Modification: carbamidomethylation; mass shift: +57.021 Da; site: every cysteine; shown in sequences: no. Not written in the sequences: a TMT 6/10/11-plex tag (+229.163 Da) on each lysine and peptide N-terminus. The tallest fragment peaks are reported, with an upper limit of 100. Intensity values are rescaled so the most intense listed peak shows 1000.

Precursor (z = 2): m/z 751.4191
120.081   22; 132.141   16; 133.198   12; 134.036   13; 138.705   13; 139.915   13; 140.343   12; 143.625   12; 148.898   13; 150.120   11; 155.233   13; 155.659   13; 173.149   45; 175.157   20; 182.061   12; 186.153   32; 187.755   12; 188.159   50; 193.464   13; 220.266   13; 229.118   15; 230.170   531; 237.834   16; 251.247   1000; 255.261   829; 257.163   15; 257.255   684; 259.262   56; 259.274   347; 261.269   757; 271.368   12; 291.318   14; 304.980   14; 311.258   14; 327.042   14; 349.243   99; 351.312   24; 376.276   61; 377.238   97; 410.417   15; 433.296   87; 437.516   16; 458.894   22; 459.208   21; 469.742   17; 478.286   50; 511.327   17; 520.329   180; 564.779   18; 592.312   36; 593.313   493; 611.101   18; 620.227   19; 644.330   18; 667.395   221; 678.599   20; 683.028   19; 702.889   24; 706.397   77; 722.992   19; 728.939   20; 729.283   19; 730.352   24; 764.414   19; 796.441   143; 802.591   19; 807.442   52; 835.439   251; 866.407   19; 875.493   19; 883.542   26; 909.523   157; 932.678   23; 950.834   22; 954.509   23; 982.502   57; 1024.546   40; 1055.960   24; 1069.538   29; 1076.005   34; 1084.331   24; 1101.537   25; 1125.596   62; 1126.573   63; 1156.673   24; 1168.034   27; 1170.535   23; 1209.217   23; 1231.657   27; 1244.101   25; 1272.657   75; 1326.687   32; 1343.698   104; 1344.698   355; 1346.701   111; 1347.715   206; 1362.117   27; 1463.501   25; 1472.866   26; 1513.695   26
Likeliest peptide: FTDIEFSGK, 0.99
Molecular formula: C64[13C]8H110N12[15N]2O20
Calculated monoisotopic mass: 1500.8230 Da
Mass error: +0.4 ppm
Explained intensity: 32%
Backbone bonds with an ion: 8 of 8
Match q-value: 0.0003
From protein: NADH-ubiquinone oxidoreductase 75 kDa subunit, mitochondrial (MGAL_10B061494, A0A8B6H6W6)
Taxon: Mytilus galloprovincialis
Interpreted peaks: 120.081 Imm-F, 230.170 intact tag, 349.243 a1, 376.276 y1, 377.238 b1, 433.296 y2, 459.208 TDIE internal, 478.286 b2, 520.329 y3, 593.313 b3, 667.395 y4, 706.397 b4, 796.441 y5, 807.442 a5, 835.439 b5, 909.523 y6, 954.509 a6, 982.502 b6, 1024.546 y7, 1069.538 b7, 1125.596 y8

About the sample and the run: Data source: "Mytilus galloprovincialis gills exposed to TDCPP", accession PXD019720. The sample material stems from Mytilus galloprovincialis. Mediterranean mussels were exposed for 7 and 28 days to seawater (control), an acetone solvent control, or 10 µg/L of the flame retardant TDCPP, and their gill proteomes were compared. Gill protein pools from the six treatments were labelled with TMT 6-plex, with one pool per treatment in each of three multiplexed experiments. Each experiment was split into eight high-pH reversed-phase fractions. The sample: run type: fraction series; material: gills; mixed conditions: control, solvent control (acetone) and TDCPP 10 µg/L at 7 and 28 days; extract: high pH reversed-phase peptide fraction; fraction: fraction 5. Digestion enzyme: trypsin. The data come from LTQ Orbitrap Elite.